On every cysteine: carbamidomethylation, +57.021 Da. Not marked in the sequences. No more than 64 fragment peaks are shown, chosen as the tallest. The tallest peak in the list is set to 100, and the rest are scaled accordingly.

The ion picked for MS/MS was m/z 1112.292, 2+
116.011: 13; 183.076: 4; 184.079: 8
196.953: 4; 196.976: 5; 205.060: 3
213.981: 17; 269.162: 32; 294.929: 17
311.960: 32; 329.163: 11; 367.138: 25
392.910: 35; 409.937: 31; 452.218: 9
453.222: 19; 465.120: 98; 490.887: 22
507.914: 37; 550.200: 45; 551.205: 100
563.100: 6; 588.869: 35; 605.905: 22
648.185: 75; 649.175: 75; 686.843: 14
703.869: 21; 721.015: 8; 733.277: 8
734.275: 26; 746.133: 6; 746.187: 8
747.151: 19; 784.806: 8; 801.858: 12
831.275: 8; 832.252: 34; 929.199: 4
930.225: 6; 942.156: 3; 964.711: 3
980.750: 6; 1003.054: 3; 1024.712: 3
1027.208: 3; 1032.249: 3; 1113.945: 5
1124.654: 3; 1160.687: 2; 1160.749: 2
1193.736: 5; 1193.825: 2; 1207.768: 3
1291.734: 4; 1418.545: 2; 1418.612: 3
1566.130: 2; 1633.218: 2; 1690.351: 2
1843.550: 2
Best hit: none found
Precursor neutral mass: 2222.569 Da

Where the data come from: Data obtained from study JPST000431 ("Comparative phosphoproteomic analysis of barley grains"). Experimental condition: organism: Hordeum vulgare; material: seed embryo; extract: phosphopeptide enrichment (HAMMOC). Digestion enzyme: trypsin. Analysis was carried out on TripleTOF 5600.